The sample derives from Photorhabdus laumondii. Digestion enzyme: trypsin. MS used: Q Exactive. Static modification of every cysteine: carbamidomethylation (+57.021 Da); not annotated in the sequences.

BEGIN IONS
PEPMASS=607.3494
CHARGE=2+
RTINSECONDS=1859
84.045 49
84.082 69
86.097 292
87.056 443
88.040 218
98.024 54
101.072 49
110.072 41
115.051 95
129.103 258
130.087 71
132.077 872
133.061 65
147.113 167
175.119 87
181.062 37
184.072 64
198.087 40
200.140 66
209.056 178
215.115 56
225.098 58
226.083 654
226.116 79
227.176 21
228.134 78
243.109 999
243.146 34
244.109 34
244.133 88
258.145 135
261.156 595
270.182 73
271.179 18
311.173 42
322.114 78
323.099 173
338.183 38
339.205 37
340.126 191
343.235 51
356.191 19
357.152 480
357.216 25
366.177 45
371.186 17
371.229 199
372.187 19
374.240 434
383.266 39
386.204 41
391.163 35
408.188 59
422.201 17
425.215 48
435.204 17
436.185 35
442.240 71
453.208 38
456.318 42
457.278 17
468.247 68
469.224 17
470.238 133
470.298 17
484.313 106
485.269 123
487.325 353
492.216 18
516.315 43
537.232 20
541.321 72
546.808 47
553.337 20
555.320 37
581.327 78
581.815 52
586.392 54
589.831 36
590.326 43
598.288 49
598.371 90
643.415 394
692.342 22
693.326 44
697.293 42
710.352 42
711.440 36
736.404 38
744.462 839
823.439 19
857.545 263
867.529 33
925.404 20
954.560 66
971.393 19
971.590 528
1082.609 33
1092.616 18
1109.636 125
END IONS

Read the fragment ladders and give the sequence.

For the precursor at m/z 607.3494 in charge state 2+, the neutral mass is 1212.684 Da.

From a start of water plus a proton (19.018), the y ions read from the C-terminal end:
y1 147.113: +128.095 = K
y2 261.156: +114.043 = N
y3 374.240: +113.084 = L/I
y4 487.325: +113.085 = L/I
y5 586.392: +99.067 = V
y6 643.415: +57.023 = G
y7 744.462: +101.047 = T
y8 857.545: +113.083 = L/I
y9 971.590: +114.045 = N
Mass difference, last y ion to MH+: 242.10 = a mass that would fit N + Q

b ions, from the N-terminus, starting at a proton (1.007):
b2 243.109: +242.102 = a mass that would fit N + Q
b3 357.152: +114.043 = N
b4 470.238: +113.086 = L/I

So far the sequence reads <242.102>NLTGVLLNK, with masses in place of the unread parts. L is written for L/I.

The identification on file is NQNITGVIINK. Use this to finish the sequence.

Gap 242.102 -> NQ (242.102)
The whole peptide comes to 1212.683 Da, against 1212.684 measured.

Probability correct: 99%
Ion assignments:
m/z 147.11: y1
m/z 261.16: y2
m/z 374.24: y3
m/z 487.33: y4
m/z 586.39: y5
m/z 643.42: y6
m/z 744.46: y7
m/z 857.55: y8
m/z 971.59: y9
m/z 243.11: b2
m/z 357.15: b3
m/z 470.24: b4
m/z 129.10: y1-18
m/z 130.09: y1-17
m/z 243.15: y2-18
m/z 244.13: y2-17
m/z 357.22: y3-17
m/z 470.30: y4-17
m/z 954.56: y9-17
m/z 541.32: y10-18^2
m/z 225.10: b2-18
m/z 226.08: b2-17
m/z 340.13: b3-17
m/z 453.21: b4-17
m/z 710.35: b7-17
m/z 823.44: b8-17
m/z 87.06: a1
m/z 215.12: a2
m/z 442.24: a4
m/z 200.14: int(NI-28)
m/z 227.18: int(II)
m/z 228.13: int(NI)
m/z 258.15: int(TGV)
m/z 270.18: int(GVI)
m/z 356.19: int(QNI)
m/z 371.23: int(ITGV)
m/z 383.27: int(GVII)
m/z 386.20: int(NITG)
m/z 84.05: imm(Q-17)
m/z 84.08: imm(K-17)
m/z 86.10: imm(L/I)
m/z 101.07: imm(Q)
m/z 244.11: b2+i